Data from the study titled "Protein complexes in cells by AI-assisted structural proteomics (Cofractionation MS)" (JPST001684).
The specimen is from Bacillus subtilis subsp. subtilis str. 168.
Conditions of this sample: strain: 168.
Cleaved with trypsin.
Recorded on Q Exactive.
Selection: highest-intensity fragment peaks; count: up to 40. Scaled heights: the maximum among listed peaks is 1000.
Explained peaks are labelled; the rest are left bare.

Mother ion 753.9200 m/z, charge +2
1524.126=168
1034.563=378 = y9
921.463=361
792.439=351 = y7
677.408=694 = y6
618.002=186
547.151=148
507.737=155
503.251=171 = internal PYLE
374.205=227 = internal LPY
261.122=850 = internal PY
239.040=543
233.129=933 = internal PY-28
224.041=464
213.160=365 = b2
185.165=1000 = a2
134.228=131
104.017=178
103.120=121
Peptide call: VLPYLEN[+0.9840]GIGFRK (probable)
Modifications: deamidation on N7
Chemical formula: C71H111N17O19
Monoisotopic mass: 1505.8242 Da
Mass error: +0.8 ppm
Matched intensity: 67%
Bonds covered: 4 of 12
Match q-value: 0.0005
Source protein: DNA-directed RNA polymerase subunit beta (rpoB, P37870)
Observed mass: 1505.825 Da
Order not fixed by the main ion series: V1-L2, P3-Y4, L5-E6, G8-K13